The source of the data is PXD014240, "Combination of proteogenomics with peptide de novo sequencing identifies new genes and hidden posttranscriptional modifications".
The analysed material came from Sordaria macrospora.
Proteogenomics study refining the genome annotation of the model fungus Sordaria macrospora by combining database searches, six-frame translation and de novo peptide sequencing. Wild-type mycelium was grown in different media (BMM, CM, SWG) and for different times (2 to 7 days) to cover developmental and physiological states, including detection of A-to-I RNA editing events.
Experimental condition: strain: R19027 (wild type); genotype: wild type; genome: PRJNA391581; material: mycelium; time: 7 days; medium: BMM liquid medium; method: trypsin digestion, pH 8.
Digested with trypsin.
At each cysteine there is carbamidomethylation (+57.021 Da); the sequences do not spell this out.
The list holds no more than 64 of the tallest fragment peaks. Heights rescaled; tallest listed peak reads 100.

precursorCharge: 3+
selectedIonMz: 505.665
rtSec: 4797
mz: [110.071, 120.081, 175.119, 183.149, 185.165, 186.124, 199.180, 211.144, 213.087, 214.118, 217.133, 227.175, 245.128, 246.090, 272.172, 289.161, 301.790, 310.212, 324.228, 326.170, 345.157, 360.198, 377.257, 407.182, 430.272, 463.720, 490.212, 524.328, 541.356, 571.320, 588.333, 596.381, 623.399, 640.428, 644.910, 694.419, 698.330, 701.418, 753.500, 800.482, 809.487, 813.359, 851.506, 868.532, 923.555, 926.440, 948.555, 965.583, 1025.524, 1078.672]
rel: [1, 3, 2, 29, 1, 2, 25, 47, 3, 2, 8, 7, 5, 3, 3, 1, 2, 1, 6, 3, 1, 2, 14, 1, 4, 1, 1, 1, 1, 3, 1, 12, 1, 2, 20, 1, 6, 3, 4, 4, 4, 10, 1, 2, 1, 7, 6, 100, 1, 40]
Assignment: LIPLIPDIVIRPR
Certainty: firm, 99%
Competing matches: none in contention
PTMs: none
Molecular formula: C72H127N19O16
Backbone bonds with an ion: 10 of 12
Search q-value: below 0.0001
Precursor neutral mass: 1513.973 Da
Stretches of unproven order: I10-R11
Peak labels: 175.119: y1; 183.149: int(IP-CO); 199.180: a2; 211.144: int(IP); 213.087: int(PD); 227.175: b2; 272.172: y2; 324.228: b3; 326.170: int(IPD); 377.257: y6²⁺; 430.272: y11³⁺; 524.328: y4-NH3; 541.356: y4; 596.381: y10²⁺; 623.399: y5-NH3; 640.428: y5; 644.910: y11²⁺; 694.419: int(PDIVIR); 753.500: y6; 851.506: y7-NH3; 868.532: y7; 948.555: y8-NH3; 965.583: y8; 1078.672: y9